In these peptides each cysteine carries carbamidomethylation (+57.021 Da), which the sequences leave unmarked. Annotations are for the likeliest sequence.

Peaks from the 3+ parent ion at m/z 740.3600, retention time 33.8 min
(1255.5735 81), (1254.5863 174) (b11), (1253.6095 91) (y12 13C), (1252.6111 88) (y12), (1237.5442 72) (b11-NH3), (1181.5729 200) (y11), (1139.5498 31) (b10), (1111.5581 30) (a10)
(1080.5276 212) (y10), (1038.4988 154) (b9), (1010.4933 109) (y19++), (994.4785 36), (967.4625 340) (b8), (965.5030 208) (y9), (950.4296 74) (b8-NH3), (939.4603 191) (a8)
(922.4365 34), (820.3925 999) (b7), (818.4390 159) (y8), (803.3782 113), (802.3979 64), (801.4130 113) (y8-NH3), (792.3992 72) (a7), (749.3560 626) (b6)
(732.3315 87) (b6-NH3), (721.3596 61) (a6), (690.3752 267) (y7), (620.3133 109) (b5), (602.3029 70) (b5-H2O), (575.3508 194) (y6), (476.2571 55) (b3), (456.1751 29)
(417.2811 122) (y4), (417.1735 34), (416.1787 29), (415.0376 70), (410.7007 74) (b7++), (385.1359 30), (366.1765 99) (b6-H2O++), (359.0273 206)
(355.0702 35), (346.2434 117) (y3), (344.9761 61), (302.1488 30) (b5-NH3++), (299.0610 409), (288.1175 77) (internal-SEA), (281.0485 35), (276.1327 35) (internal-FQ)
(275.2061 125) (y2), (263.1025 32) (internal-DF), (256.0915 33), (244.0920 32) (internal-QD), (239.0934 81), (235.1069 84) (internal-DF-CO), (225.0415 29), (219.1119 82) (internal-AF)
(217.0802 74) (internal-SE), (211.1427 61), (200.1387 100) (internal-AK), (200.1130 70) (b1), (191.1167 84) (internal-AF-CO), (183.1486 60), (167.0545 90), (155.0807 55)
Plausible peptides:
* (+43.01)-RLYGSEAFATDFQDSAAAKK: 99%
Chemical formula: C97H147N27O33
Calculated mass: 2218.0655 Da
Mass error: -3.3 ppm
Protein: Alpha-1-antichymotrypsin (SERPINA3, P01011)
Protein positions: 159-178
Measured neutral mass: 2218.058 Da

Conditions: The analysed material came from Homo sapiens. Protease used: trypsin. Ion dissociation was performed by HCD.